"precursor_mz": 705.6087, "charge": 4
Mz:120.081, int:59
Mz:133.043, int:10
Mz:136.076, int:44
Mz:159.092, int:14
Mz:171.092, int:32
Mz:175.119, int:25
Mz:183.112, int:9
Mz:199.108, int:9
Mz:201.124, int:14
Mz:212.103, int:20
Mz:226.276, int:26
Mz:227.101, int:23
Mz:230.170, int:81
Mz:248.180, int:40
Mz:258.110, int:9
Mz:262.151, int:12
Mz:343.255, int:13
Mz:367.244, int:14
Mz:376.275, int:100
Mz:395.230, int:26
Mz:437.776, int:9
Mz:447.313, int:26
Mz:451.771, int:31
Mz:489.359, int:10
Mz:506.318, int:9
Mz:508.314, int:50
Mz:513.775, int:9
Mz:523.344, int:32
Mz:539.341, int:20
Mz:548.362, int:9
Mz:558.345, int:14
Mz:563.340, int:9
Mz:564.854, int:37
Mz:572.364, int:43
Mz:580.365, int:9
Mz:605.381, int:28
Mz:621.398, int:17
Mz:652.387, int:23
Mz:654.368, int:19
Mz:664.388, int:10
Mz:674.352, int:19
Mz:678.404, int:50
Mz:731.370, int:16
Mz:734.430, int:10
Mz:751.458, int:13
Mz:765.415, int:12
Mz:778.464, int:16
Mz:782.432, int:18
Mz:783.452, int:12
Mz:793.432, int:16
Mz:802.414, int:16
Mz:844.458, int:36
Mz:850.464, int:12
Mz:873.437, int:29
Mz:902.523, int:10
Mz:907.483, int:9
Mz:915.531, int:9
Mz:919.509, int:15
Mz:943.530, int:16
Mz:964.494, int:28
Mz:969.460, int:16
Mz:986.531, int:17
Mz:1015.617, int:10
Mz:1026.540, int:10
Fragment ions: 376.275: y1; 447.313: y2; 548.362: y3; 605.381: y4; 734.430: y5; 506.318: b2; 563.340: b3; 664.388: b4; 793.432: b5; 850.464: b6; 907.483: b7; 964.494: b8; 120.081: imm. F; 136.076: imm. Y; 230.170: tag ion
Sequence: [+229.1629]-YIGTEGGGMDQSISFLAEEGTAK[+229.1629] (99%)
Modifications: a TMT 6/10/11-plex tag on the N-terminus and a TMT 6/10/11-plex tag on K23
Monoisotopic mass: 2818.4101 Da
Cleavages seen: 12 of 22
Protein match: N-acetylgalactosamine kinase (GALK2, Q01415)
Location: 181-203
Neutral mass: 2818.406 Da

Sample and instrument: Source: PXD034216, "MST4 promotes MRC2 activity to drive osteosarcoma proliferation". The material is from Homo sapiens. Conditions of this sample: strain: SaOS-2; material: osteosarcoma cells; tmt mix: MST4 overexpression and empty vector control, three replicates each. Digestion enzyme: trypsin. Acquisition details: instrument Orbitrap Fusion, fragmentation HCD.